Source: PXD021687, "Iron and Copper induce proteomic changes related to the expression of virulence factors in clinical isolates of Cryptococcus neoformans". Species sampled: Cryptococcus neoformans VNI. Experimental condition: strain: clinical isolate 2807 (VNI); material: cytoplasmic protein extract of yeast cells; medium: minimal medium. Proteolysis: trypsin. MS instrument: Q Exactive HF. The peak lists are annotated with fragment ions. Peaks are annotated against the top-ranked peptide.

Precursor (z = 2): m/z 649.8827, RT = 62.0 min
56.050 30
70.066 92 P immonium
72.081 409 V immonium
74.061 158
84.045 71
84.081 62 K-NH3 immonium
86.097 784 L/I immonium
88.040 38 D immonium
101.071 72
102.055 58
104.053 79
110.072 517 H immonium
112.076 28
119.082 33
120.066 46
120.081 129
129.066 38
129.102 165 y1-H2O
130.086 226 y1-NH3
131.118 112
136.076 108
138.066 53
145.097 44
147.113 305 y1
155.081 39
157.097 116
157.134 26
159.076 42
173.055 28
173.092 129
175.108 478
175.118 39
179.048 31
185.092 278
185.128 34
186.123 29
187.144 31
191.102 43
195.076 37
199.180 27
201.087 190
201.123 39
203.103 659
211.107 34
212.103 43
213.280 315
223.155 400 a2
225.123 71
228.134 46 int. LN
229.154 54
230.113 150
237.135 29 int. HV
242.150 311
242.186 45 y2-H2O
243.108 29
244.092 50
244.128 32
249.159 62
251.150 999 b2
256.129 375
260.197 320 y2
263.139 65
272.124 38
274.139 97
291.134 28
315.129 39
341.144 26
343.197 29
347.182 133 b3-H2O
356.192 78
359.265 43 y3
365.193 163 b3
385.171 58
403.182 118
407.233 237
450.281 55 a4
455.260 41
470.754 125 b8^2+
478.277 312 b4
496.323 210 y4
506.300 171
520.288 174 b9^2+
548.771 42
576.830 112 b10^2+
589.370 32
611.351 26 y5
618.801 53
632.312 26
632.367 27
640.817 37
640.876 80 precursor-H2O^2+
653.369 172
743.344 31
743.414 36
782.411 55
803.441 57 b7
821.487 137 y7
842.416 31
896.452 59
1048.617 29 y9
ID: HLNLPIDHVIK
Confidence: 99%
Monoisotopic mass: 1297.7507 Da | Precursor error: +0.1 ppm | Matched intensity: 48% | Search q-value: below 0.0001 | Species: Cryptococcus neoformans | Residues the ladder does not order: H1-L2, P5-I6